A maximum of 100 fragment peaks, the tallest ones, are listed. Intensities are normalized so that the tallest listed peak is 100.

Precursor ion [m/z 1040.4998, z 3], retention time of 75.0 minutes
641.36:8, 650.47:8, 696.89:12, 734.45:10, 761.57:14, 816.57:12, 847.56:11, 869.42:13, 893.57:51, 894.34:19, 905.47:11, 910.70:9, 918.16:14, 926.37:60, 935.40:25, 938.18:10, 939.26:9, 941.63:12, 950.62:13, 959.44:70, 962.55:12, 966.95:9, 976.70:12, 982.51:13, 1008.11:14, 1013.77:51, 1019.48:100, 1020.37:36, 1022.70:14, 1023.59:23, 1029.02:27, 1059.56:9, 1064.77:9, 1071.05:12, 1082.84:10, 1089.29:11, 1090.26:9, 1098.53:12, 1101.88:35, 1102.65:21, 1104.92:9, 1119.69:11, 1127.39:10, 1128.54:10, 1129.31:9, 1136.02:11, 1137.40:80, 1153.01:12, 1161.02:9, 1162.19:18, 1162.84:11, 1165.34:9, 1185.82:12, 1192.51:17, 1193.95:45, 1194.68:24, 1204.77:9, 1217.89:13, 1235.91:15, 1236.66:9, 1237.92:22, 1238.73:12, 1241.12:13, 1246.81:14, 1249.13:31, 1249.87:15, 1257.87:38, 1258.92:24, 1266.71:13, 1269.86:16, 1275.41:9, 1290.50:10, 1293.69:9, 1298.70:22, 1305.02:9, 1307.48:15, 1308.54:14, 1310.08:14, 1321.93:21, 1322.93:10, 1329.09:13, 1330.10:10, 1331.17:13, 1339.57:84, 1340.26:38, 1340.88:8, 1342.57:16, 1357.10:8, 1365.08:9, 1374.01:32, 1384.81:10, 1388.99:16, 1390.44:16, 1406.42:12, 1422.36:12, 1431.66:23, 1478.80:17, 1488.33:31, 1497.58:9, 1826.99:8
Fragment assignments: 650.47 -> y5, 926.37 -> y7 +EM(+15.99), 1192.51 -> y9 +HE, 1293.69 -> y10 +T, 761.57 -> y12++ +EV, 869.42 -> y14++ +SE, 982.51 -> y16++ +IL, 1101.88 -> y18++ +TH, 1137.40 -> y19++ +A, 1193.95 -> y20++ +L, 1257.87 -> y21++ +Q, 1339.57 -> y22++ +Y, 893.57 -> y22+++, 1388.99 -> y23++ +V, 959.44 -> y24+++ +V, 734.45 -> b6, 847.56 -> b7 +L, 1019.48 -> b9 +AT, 1826.99 -> b16, 1162.19 -> b20++, 1235.91 -> b21++ +M(+15.99), 1374.01 -> b23++ +FE, 1020.37 -> b9 M+1
Possible sequences:
- EDVVYQLATHILSEEVTHEEM(+15.99)FENLK - 0.99
PTMs: oxidation on M21
Explained intensity: 41%
Bond coverage: 17 of 25
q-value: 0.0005
Order taken from the database: E1-D2, S13-E14, E15-V16, H18-E19, F22-E23, N24-K26

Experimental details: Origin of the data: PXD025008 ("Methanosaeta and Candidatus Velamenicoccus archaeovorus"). Sample details: run type: fraction series; organism: Methanosaeta and Candidatus Velamenicoccus archaeovorus (enrichment culture); material: cells; medium: methanogenic medium with limonene as carbon source; fraction: gel slice 10. The digest was prepared with trypsin. The spectra come from LTQ Orbitrap Velos, and fragmentation was by CID. Fragment masses are of low resolution, good to about 0.5 m/z.